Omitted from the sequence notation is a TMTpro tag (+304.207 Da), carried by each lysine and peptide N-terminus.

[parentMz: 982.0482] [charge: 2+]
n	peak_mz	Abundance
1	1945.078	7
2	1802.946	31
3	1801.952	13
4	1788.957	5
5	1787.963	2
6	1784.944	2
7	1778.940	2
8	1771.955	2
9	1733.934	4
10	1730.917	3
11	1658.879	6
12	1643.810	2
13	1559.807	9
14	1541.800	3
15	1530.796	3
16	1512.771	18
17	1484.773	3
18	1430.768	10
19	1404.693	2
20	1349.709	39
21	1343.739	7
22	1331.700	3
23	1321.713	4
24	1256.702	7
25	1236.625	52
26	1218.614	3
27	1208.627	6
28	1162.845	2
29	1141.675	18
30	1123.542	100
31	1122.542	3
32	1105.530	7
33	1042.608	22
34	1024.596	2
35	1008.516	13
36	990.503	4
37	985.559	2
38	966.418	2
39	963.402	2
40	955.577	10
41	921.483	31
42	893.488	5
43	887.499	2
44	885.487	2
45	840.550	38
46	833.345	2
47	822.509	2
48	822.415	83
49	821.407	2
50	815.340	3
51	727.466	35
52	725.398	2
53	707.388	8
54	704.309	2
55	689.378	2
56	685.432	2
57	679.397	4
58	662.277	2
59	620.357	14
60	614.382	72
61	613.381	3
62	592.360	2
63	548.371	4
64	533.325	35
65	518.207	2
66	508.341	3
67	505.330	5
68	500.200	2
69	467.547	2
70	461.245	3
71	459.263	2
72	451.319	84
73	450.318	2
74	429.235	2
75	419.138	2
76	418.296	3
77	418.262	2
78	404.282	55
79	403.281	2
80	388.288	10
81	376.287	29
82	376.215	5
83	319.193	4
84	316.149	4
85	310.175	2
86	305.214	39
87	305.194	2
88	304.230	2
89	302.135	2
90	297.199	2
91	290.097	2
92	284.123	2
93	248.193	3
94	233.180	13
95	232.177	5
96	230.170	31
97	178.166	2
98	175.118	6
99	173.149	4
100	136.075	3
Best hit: VESSDVSDLLYK
Confidence: 99%
Other contenders: none in contention
Molecular formula: C75[13C]14H145N15[15N]4O29
Theoretical neutral mass: 1962.0807 Da
Error: +0.6 ppm
Share of listed intensity explained: 79%
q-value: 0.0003
Source protein: Proteasome subunit beta type-8 (Psmb8, P28063)
Protein's organism: Mus musculus
Marked peaks:
451.319,y1
614.382,y2
727.466,y3
840.550,y4
955.577,y5
1042.608,y6
1141.675,y7
1256.702,y8
1343.739,y9
1430.768,y10
1559.807,y11
404.282,b1
533.325,b2
620.357,b3
707.388,b4
822.415,b5
921.483,b6
1008.516,b7
1123.542,b8
1236.625,b9
1349.709,b10
1512.771,b11
1024.596,y6-H2O
1541.800,y11-H2O
689.378,b4-H2O
990.503,b7-H2O
1105.530,b8-H2O
1218.614,b9-H2O
1331.700,b10-H2O
376.287,a1
505.330,a2
592.360,a3
679.397,a4
893.488,a6
1208.627,a9
1321.713,a10
1484.773,a11
284.123,int. SDV-H2O
290.097,int. SSD
302.135,int. SDV
316.149,int. SDL
419.138,int. ESSD
429.235,int. SDLL
136.075,immonium Y
305.214,tag ion

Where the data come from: The specimen is from Mus musculus. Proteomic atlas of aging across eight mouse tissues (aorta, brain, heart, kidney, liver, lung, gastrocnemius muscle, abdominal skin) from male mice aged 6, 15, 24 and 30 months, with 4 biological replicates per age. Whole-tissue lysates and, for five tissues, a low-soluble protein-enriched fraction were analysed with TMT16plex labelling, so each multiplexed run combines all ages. The sample: strain: C57BL/6J; genotype: wild type; mixed in run: ages 6, 15, 24 and 30 months. The digestion used trypsin. MS/MS acquired on Orbitrap Fusion Lumos.